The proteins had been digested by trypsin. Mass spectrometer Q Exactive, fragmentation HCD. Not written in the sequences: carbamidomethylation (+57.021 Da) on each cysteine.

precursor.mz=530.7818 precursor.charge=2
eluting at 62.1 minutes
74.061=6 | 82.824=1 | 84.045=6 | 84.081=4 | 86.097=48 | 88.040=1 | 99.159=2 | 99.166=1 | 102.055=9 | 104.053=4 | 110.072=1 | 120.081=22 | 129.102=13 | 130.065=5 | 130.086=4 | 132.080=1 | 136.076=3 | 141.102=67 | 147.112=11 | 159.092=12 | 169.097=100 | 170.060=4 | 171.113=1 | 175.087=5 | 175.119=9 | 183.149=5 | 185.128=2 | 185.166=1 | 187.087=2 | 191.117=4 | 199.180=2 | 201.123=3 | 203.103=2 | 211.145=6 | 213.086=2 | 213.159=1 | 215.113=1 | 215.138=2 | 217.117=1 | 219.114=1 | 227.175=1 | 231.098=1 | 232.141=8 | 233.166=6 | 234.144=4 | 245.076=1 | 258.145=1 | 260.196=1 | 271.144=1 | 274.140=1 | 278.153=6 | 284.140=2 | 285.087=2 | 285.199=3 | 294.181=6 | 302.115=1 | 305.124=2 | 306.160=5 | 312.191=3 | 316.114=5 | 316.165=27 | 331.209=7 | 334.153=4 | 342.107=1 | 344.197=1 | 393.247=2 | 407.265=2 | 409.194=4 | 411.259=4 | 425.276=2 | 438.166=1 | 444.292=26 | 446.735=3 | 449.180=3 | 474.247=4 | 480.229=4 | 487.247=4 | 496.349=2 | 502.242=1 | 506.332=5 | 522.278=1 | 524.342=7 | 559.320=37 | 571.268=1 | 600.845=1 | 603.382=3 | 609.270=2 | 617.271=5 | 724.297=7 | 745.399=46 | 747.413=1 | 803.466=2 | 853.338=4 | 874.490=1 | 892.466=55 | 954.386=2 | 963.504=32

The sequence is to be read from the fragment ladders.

Neutral mass 1059.549 Da (precursor m/z 530.7818, 2+).

The y-ion series, read from the C-terminus, with a start of 19.018 (water plus a proton):
y1 175.119: +156.101 = R
y2 232.141: +57.022 = G
y3 331.209: +99.068 = V
y4 444.292: +113.083 = L/I
y5 559.320: +115.028 = D
y6 745.399: +186.079 = W
y7 892.466: +147.067 = F
y8 963.504: +71.038 = A
Between the last y ion and the whole peptide (MH+): 97.05 = P

Take a proton (1.007) as the start and read the b series from the N-terminus:
b2 169.097: +168.090 = possibly A + P
b3 316.165: +147.068 = F
b4 502.242: +186.077 = W
b5 617.271: +115.029 = D

We match the spectrum to PAFWDLVGR, calculated mass 1059.550 Da. The steps do not tell L from I, so the letters chosen there are not shown by the ladders.

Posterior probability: 99%
Peak annotations: 169.097 b2 | 141.102 a2 | 892.466 y7 | 86.097 immonium L/I | 745.399 y6 | 559.320 y5 | 963.504 y8 | 316.165 b3 | 444.292 y4 | 120.081 immonium F | 159.092 immonium W | 175.119 y1 | 232.141 y2 | 331.209 y3 | 306.160 int FW-CO | 617.271 b5 | 191.117 int AF-CO | 474.247 a4 | 334.153 int FW | 449.180 int FWD | 446.735 y7^2 | 215.113 y2-NH3 | 185.166 int LV-CO | 88.040 immonium D | 213.159 int LV | 502.242 b4 | 302.115 int WD | 219.114 int AF